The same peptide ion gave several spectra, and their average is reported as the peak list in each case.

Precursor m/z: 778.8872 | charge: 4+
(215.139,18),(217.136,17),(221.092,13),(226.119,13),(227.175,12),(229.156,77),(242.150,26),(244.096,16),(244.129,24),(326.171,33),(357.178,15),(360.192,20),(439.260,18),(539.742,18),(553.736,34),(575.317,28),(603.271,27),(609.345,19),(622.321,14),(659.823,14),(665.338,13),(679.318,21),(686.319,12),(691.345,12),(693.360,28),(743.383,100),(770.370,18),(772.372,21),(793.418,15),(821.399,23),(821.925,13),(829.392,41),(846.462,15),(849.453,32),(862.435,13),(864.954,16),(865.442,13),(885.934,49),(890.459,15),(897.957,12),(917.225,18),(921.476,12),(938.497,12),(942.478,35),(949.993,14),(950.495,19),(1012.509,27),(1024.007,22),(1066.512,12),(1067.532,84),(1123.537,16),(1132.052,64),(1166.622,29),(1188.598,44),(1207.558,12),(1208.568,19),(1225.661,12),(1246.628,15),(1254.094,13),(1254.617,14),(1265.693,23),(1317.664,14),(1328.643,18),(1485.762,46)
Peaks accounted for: y8 = 938.497, y9 +E = 1067.532, y10 +V = 1166.622, y11 +V = 1265.693, y17++ = 862.435, y17+++ = 575.317, y18++ +A = 897.957, b9++ = 553.736, b10++ +V = 603.271, b11++ +I = 659.823, y8-NH3 = 921.476, y24-NH3++ = 1254.617, b12-H2O++ = 686.319, b15-NH3++ = 772.372, internal-IAG = 242.150
Possible identities: {"TYDAHR(+43.01)DGFVIAGGGGMVVVEELEHALAR": "fairly confident"}
Molecular formula: C135H210N40O43S | Cleavages seen: 8 of 28 | Protein match: 3-oxoacyl-[acyl-carrier-protein] synthase 1 (fabB, P0A953)

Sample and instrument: The sample was prepared from Escherichia coli. How were the ions fragmented? By HCD.